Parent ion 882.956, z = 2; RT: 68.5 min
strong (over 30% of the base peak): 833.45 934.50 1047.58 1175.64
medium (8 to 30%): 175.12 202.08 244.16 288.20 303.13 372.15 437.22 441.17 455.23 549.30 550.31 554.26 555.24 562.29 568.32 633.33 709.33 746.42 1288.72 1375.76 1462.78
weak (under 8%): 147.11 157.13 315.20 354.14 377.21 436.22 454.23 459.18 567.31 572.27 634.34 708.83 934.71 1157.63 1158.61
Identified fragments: y1 +R (175.12), y3 +TT (377.21), y5 +NA (562.29), y6 +A (633.33), y7 +I (746.42), y8 +S (833.45), y9 +T (934.50), y10 +I (1047.58), y11 +Q (1175.64), y12 +L (1288.72), y13 +S (1375.76), y14 +S (1462.78), b2 +SN (202.08), b3 +T (303.13), y11-H2O (1157.63), y11-NH3 (1158.61), b4-H2O (372.15), b5-H2O (459.18), b6-H2O (572.27)
Candidate sequences:
  SNTSSLQITSIANATTR (secure)
PTMs: none | Formula: C71H125N23O29 | Matched intensity: 71% | Bond coverage: 13 of 16 | From protein: Hydroxyacyl-coenzyme A dehydrogenase, mitochondrial (HADH, Q16836) | Position in protein: 146-162 | Species: Homo sapiens | Measured neutral mass: 1763.897 Da | Peptide ends: one end was not made by the enzyme | Order not shown by the fragments: S1-N2, N13-A14

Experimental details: Sample from Homo sapiens. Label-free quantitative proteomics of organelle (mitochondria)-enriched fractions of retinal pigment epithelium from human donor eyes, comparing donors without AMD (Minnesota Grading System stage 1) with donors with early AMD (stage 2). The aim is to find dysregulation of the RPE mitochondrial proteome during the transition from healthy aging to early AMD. Sample conditions: material: retinal pigment epithelium, organelle-enriched fraction; clinical group: no AMD (Minnesota Grading System stage 1). Proteolytic enzyme: trypsin. Which instrument? Orbitrap Fusion Lumos.